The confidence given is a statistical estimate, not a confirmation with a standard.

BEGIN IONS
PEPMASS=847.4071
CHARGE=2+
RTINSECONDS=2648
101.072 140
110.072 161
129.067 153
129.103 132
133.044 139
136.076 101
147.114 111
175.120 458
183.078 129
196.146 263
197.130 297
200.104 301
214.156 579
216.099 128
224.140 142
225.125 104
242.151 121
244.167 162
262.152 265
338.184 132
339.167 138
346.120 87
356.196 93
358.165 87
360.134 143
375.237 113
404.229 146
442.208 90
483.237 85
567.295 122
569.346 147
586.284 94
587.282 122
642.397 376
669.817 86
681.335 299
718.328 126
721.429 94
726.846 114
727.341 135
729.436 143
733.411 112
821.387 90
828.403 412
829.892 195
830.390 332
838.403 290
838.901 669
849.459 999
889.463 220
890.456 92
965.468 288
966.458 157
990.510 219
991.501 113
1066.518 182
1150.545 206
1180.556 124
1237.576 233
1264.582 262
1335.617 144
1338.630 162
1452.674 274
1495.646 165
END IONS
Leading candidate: QINTGNTHFNYTQR (99%)
Formula: C72H108N24O24
Precursor error: +1.7 ppm
Share of listed intensity explained: 46%
Cleavages seen: 11 of 13
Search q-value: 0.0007
Neutral mass: 1692.800 Da
Cleavage: one end was not made by the enzyme
Order not shown by the fragments: Q1-I2, T12-Q13
Annotated peaks:
mz,ion
101.072,a1
110.072,immonium H
136.076,immonium Y
175.120,y1
214.156,a2
216.099,int(NT)
224.140,b2-H2O
225.125,b2-NH3
242.151,b2
338.184,b3-H2O
339.167,b3-NH3
356.196,b3
404.229,y3
483.237,y7++
567.295,y4
669.817,y11++
681.335,y5
718.328,y12-NH3++
726.846,y12++
828.403,y6
838.403,prec-H2O++
838.901,prec-NH3++
965.468,y7
1066.518,y8
1180.556,y9
1237.576,y10
1338.630,y11
1452.674,y12

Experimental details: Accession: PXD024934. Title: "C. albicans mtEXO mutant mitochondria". The sample was taken from Candida albicans. Conditions of this sample: material: isolated mitochondria; extract: FASP trypsin digest. The digesting enzyme was trypsin. The spectra come from LTQ Orbitrap Elite, and fragmentation was by HCD.